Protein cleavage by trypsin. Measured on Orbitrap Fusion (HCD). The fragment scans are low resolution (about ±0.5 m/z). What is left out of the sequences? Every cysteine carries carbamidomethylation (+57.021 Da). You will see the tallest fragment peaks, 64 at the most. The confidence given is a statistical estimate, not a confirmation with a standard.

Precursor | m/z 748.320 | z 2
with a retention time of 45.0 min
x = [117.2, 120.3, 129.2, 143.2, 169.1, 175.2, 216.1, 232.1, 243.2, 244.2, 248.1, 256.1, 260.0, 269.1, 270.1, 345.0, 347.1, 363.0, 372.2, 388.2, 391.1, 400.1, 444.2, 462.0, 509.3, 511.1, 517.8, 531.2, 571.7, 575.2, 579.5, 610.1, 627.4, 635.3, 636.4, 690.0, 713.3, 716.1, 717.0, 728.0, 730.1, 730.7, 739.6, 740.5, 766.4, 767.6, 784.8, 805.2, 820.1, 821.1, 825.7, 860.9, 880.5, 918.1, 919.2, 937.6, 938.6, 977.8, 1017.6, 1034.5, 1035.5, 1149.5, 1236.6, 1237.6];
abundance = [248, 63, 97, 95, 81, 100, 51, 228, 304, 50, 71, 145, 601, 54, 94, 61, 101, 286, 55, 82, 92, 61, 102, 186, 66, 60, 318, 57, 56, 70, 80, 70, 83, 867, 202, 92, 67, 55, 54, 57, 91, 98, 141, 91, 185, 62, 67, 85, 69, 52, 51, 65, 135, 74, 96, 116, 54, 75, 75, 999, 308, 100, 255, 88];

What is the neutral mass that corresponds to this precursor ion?
1494.625 Da, i.e. (m/z − 1.00728) × 2.

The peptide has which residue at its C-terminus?
Arginine (R)

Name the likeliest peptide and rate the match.
VCSDPGNMPFSER
Match confidence: confident, 99%
Also possible: none

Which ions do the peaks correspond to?
| m/z | ion |
|---|---|
| 120.3 | imm F |
| 175.2 | y(1)+ |
| 232.1 | a(2)+ |
| 260.0 | b(2)+ |
| 347.1 | b(3)+ |
| 391.1 | y(3)+ |
| 444.2 | b(4)-H2O+ |
| 462.0 | b(4)+ |
| 517.8 | y(9)++ |
| 531.2 | a(5)+ |
| 635.3 | y(5)+ |
| 636.4 | y(5)+ iso1 |
| 690.0 | y(12)-H2O++ |
| 713.3 | b(7)-NH3+ |
| 739.6 | p-H2O++ |
| 766.4 | y(6)+ |
| 767.6 | y(6)+ iso1 |
| 880.5 | y(7)+ |
| 937.6 | y(8)+ |
| 938.6 | y(8)+ iso1 |
| 1017.6 | y(9)-NH3+ |
| 1034.5 | y(9)+ |
| 1035.5 | y(9)+ iso1 |
| 1149.5 | y(10)+ |
| 1236.6 | y(11)+ |
| 1237.6 | y(11)+ iso1 |

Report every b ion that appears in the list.
b2, b3 and b4.

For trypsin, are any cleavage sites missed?
No missed cleavages.

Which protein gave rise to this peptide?
MxaJ homolog (mxaJ', P71511), residues 40 to 52 (shared; other genes: 3).

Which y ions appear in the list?
y1, y3, y5, y6, y7, y8, y9, y10 and y11.